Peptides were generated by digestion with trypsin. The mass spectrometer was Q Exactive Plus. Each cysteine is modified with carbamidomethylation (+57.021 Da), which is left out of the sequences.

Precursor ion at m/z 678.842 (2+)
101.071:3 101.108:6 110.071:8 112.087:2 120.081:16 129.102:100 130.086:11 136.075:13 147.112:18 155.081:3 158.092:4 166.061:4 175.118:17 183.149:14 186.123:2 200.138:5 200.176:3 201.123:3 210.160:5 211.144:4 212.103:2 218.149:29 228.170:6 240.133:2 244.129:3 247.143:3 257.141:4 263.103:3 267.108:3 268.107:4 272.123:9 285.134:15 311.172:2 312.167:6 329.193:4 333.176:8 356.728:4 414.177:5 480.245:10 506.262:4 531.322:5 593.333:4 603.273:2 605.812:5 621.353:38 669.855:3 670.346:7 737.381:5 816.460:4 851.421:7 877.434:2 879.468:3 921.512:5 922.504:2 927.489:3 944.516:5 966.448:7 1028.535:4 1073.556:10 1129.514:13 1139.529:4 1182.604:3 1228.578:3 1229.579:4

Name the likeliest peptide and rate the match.
1. KVYDNGSLFDAK | 99%

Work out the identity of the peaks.
101.108 -> a1+; 120.081 -> Imm-F; 129.102 -> y1-H2O+; 130.086 -> y1-NH3+; 136.075 -> Imm-Y; 147.112 -> y1+; 200.138 -> y2-H2O+; 200.176 -> a2+; 201.123 -> y2-NH3+; 210.160 -> b2-H2O+; 211.144 -> b2-NH3+; 218.149 -> y2+; 228.170 -> b2+; 333.176 -> y3+; 480.245 -> y4+; 506.262 -> b4+; 593.333 -> y5+; 603.273 -> b5-NH3+; 737.381 -> y7+; 851.421 -> y8+; 877.434 -> b8+; 966.448 -> y9+; 1129.514 -> y10+; 1139.529 -> b10+; 1228.578 -> y11+; 1229.579 -> y11+ isotope

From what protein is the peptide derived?
Large ribosomal subunit protein uL10-like insertion domain-containing protein (PTTT1_LOCUS16988, A0A8J9X1H6), residues 191 to 202.